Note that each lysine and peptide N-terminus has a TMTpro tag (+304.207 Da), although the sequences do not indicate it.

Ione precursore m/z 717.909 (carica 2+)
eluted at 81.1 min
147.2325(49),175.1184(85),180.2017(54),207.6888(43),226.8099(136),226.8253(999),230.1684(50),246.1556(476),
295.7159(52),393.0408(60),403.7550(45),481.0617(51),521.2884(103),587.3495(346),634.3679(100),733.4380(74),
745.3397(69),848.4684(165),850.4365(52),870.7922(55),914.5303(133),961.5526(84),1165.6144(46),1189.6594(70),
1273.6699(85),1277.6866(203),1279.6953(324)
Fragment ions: 175.1184 (y1) | 246.1556 (y2) | 521.2884 (b2) | 587.3495 (y5) | 634.3679 (b3) | 733.4380 (b4) | 848.4684 (b5) | 914.5303 (y8) | 961.5526 (b6) | 1189.6594 (b8)
Proposed peptides:
* TDIVDLIDAR (99%)
Molecular formula: C56[13C]7H108N14[15N]2O21
Matched intensity: 41%
Bonds covered: 7 of 9
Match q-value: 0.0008
Measured neutral mass: 1433.803 Da

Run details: For digestion, trypsin was used. Spectra were acquired on Orbitrap Fusion Lumos.